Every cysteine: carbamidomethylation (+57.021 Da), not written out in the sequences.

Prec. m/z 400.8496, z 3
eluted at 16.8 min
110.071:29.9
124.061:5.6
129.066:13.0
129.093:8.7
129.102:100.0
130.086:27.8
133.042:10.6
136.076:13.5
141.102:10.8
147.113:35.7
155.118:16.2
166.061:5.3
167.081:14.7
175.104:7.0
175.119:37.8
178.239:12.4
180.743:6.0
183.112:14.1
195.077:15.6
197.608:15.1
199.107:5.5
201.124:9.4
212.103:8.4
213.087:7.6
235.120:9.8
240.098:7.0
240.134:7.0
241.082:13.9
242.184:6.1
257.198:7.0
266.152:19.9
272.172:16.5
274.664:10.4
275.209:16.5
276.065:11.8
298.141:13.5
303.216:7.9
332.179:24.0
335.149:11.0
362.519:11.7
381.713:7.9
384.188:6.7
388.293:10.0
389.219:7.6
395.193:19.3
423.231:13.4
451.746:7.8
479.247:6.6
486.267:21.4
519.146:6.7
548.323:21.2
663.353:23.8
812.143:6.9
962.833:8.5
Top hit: QET[Phospho]VDCLKK
How sure: 99%
Mods: phosphorylation on T3
Formula: C46H82N13O20PS
Monoisotopic mass: 1199.5257 Da
Precursor mass error: +1.0 ppm
Annotated peaks: 129.102 y1-H2O | 130.086 y1-NH3 | 133.042 Imm-C(cam) | 147.113 y1 | 240.098 b2-H2O | 241.082 b2-NH3 | 257.198 y2-H2O | 266.152 y4-NH3++ | 274.664 y4++ | 275.209 y2 | 332.179 y5++ | 381.713 y6++ | 388.293 y3 | 423.231 y7-H3PO4++ | 548.323 y4 | 663.353 y5

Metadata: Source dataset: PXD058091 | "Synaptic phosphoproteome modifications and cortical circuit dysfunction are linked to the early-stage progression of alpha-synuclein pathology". Source species: Mus musculus. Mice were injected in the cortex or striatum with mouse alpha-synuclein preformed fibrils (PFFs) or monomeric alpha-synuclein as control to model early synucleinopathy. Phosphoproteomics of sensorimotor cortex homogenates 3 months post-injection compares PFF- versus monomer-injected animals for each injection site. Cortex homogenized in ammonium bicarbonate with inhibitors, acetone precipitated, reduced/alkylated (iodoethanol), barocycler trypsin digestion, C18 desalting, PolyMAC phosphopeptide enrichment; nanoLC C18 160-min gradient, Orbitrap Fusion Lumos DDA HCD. Sample conditions: strain: C57; material: sensorimotor cortex homogenate; treatment: monomeric alpha-synuclein (control); time: 3 months post-injection; extract: phosphopeptide enrichment (PolyMAC). Proteins were digested with trypsin. Instrument used: Orbitrap Fusion Lumos. Fragmentation used: HCD.